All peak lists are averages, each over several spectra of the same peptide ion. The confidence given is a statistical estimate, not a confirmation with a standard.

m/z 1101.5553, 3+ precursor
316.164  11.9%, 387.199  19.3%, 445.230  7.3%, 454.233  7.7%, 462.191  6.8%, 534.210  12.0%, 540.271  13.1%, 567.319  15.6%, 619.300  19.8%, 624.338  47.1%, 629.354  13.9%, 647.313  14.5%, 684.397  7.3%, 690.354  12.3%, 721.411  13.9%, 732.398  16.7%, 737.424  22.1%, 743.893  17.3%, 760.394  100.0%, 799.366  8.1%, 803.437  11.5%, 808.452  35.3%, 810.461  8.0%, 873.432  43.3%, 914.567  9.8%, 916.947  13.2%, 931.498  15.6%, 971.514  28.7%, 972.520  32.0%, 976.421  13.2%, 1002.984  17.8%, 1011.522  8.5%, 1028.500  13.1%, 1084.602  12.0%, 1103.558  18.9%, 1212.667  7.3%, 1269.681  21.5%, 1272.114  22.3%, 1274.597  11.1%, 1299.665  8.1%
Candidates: {"ALMAPYLPQSGAVGGGSPYSEGGALYALGLIHAN": "good, 90%"}
PTMs: none | Monoisotopic mass: 3301.6441 Da | Matched intensity: 68% | Backbone bonds with an ion: 16 of 33
Fragment annotation:
316.164  11.9% = b3, 387.199  19.3% = b4, 445.230  7.3% = ?, 454.233  7.7% = y4, 462.191  6.8% = ?, 534.210  12.0% = internal PYSEG, 540.271  13.1% = internal PQSGAV, 567.319  15.6% = y5, 619.300  19.8% = ?, 624.338  47.1% = y6, 629.354  13.9% = ?, 647.313  14.5% = b6, 684.397  7.3% = ?, 690.354  12.3% = ?, 721.411  13.9% = ?, 732.398  16.7% = a7, 737.424  22.1% = y7, 743.893  17.3% = ?, 760.394  100.0% = b7, 799.366  8.1% = ?, 803.437  11.5% = ?, 808.452  35.3% = y8, 810.461  8.0% = ?, 873.432  43.3% = y17^2, 914.567  9.8% = ?, 916.947  13.2% = y18^2, 931.498  15.6% = ?, 971.514  28.7% = y9, 972.520  32.0% = y9 isotope, 976.421  13.2% = ?, 1002.984  17.8% = ?, 1011.522  8.5% = ?, 1028.500  13.1% = ?, 1084.602  12.0% = y10, 1103.558  18.9% = ?, 1212.667  7.3% = y12, 1269.681  21.5% = y13, 1272.114  22.3% = y27^2, 1274.597  11.1% = ?, 1299.665  8.1% = b13

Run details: Material from Zea mays was analysed. MS/MS fragmentation: CID.